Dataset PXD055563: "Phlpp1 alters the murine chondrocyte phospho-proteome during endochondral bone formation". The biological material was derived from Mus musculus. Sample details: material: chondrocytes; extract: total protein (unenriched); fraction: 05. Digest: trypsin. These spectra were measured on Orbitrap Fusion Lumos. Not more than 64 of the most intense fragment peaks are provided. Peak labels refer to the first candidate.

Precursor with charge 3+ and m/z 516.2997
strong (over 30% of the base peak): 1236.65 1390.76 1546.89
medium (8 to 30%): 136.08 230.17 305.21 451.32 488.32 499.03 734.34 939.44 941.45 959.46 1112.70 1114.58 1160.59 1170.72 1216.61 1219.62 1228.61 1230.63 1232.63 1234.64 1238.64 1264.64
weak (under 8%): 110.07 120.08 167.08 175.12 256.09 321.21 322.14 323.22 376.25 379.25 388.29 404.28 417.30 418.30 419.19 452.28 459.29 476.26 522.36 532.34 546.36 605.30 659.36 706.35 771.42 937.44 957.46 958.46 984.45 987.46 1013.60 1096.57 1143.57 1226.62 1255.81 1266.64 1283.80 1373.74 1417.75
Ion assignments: none
Leading candidate: no reliable match